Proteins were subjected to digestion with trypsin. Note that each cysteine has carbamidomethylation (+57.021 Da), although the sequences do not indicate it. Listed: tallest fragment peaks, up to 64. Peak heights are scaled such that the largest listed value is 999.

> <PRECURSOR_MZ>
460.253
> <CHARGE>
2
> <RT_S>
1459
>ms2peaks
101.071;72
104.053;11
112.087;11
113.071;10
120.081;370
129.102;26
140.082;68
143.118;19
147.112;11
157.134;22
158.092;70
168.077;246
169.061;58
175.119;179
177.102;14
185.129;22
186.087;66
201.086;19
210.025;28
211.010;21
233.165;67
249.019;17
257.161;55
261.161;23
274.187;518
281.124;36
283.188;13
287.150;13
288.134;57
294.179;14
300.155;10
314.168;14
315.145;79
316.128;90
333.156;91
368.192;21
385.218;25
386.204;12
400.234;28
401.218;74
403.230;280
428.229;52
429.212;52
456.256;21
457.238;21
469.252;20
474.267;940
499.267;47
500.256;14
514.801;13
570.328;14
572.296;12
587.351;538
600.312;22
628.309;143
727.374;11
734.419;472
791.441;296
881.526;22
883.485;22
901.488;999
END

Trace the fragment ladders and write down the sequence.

The precursor at m/z 460.253 with charge 2+ has a neutral mass of 918.491 Da.

The y series goes from the C-terminus, and its starting value is water plus a proton (19.018):
y1 175.119: +156.101 = R
y2 274.187: +99.068 = V
y3 403.230: +129.043 = E
y4 474.267: +71.037 = A
y5 587.351: +113.084 = L/I
y6 734.419: +147.068 = F
y7 791.441: +57.022 = G
MH+ exceeds the last y ion by 128.06, corresponding to Q

b ladder as read from the N-terminus, with a proton (1.007) as the base:
b2 186.087: +185.080 = a gap that fits A + N, or G + Q (order open)
b3 333.156: +147.069 = F

It matches QGFLAEVR, which is 918.492 Da by calculation. These steps cannot tell L from I.

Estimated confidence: firm, 99%
Assignments: 175.119 is y1, 274.187 is y2, 403.230 is y3, 474.267 is y4, 587.351 is y5, 294.179 is y5^2+, 734.419 is y6, 791.441 is y7, 186.087 is b2, 333.156 is b3, 257.161 is y2-NH3, 385.218 is y3-H2O, 386.204 is y3-NH3, 456.256 is y4-H2O, 457.238 is y4-NH3, 570.328 is y5-NH3, 168.077 is b2-H2O, 169.061 is b2-NH3, 315.145 is b3-H2O, 316.128 is b3-NH3, 428.229 is b4-H2O, 429.212 is b4-NH3, 499.267 is b5-H2O, 500.256 is b5-NH3, 628.309 is b6-H2O, 727.374 is b7-H2O, 101.071 is a1, 158.092 is a2, 157.134 is int(LA-CO), 185.129 is int(LA), 201.086 is int(AE), 233.165 is int(FL-CO), 261.161 is int(FL), 300.155 is int(AEV), 314.168 is int(LAE), 112.087 is immonium R-NH3, 120.081 is immonium F